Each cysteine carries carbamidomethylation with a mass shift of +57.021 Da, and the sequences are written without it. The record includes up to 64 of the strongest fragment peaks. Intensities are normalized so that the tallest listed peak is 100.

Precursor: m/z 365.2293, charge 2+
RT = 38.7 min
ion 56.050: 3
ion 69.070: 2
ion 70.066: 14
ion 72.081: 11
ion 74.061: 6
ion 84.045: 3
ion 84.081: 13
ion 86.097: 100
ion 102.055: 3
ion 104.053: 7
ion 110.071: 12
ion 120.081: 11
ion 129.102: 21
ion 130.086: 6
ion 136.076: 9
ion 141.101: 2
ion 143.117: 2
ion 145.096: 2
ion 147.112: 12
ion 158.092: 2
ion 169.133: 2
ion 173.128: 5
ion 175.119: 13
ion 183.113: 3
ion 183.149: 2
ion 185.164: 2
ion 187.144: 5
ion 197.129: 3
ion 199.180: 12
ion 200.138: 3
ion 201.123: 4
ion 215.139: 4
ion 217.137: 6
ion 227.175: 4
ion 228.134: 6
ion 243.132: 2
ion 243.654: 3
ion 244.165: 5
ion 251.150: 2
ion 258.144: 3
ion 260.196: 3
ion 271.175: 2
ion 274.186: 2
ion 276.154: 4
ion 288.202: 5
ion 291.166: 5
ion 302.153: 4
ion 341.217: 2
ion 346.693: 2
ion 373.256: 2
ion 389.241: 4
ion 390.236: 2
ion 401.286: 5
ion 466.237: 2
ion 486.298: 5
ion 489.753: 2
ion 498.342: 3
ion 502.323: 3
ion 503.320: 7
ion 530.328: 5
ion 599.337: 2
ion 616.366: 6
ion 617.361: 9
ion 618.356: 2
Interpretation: GLGLELK [70%]; IEGIGLK [15%]
Measured neutral mass: 728.444 Da
Ions assigned, assuming the first: [(147.112, "y1"), (260.196, "y2"), (389.241, "y3"), (502.323, "y4"), (228.134, "b3"), (341.217, "b4"), (129.102, "y1-H2O"), (130.086, "y1-NH3"), (143.117, "a2"), (200.138, "a3"), (84.045, "Imm-E-H2O"), (84.081, "Imm-K-NH3"), (86.097, "Imm-L/I"), (102.055, "Imm-E")]

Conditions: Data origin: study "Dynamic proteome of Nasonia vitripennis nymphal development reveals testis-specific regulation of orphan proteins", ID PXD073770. Organism: Nasonia vitripennis. The protease here was trypsin. The measurements were made on Q Exactive HF.